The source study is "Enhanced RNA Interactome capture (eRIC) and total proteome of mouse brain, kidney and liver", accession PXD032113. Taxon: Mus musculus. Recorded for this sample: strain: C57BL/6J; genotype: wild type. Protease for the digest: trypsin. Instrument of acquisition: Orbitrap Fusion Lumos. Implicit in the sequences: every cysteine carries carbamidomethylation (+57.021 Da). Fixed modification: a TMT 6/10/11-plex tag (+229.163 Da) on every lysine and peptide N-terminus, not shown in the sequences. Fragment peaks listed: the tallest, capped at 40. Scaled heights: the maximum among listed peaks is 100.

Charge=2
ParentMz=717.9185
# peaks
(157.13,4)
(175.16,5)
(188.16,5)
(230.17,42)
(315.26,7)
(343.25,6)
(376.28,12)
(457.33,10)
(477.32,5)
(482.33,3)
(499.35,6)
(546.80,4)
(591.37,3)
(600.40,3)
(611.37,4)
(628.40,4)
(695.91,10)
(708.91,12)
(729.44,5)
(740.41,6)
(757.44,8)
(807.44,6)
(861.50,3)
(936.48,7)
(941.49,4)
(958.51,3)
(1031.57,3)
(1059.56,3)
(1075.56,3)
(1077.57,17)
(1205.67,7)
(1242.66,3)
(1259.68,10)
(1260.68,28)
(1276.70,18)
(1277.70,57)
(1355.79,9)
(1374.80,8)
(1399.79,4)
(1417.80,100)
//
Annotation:
230.17,intact tag
315.26,a1
343.25,b1
376.28,y1
477.32,y2
482.33,b2-NH3
499.35,b2
546.80,y7^2+
591.37,y3
600.40,a3
611.37,b3-NH3
628.40,b3
708.91,parent-H2O^2+
729.44,a4
740.41,b4-NH3
757.44,b4
807.44,y5
936.48,y6
941.49,b6-NH3
958.51,b6
1031.57,a7
1059.56,b7
1075.56,y7-NH3
Peptide matches: {"IREESNTK": "99%"}
Modified residues: only the fixed ones
Formula: C55[13C]8H109N15[15N]2O20
Calculated mass: 1433.8244 Da
Share of listed intensity explained: 35%
Bond coverage: 7 of 7
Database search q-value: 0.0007
From protein: Vigilin (Hdlbp, Q8VDJ3)
Protein positions: 607-614
Taxon: Mus musculus
Precursor neutral mass: 1433.822 Da